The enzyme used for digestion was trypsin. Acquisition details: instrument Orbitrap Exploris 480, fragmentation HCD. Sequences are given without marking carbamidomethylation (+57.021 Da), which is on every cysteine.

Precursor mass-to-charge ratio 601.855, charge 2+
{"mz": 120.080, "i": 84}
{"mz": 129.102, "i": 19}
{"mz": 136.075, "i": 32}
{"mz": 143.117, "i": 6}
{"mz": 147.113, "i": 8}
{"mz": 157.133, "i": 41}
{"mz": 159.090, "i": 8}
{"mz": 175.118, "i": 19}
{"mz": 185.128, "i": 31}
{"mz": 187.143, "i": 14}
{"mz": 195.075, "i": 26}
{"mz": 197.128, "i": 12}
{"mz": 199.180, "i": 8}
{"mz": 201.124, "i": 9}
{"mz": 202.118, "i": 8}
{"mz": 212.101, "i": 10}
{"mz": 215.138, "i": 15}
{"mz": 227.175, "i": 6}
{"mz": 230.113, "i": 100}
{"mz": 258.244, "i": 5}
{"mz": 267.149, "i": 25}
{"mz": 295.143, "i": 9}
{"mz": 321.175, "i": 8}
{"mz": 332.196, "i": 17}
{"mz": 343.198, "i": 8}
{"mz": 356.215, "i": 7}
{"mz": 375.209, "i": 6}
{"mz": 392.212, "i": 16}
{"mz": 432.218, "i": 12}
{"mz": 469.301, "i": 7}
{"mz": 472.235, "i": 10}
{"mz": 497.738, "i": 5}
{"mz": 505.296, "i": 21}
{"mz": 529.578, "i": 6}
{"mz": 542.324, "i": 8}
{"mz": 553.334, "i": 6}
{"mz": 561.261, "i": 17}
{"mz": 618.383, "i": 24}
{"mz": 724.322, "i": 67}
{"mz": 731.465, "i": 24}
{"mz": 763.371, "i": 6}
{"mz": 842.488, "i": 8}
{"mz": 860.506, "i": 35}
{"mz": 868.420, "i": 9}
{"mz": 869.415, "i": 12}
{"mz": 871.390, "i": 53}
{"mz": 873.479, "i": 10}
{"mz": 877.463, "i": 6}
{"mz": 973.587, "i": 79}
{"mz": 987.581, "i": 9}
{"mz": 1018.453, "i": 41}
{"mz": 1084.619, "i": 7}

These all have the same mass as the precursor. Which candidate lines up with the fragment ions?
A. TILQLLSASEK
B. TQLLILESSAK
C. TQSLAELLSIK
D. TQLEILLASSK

D, which is TQLEILLASSK.

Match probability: 0.99
What each peak is: 129.102 -> y1-H2O, 147.113 -> y1, 202.118 -> a2, 212.101 -> b2-H2O, 230.113 -> b2, 321.175 -> y3, 343.198 -> b3, 356.215 -> internal LEI, 392.212 -> y4, 469.301 -> internal LEIL, 472.235 -> b4, 505.296 -> y5, 542.324 -> y10-H2O++, 618.383 -> y6, 731.465 -> y7, 842.488 -> y8-H2O, 860.506 -> y8, 973.587 -> y9, 1084.619 -> y10-NH3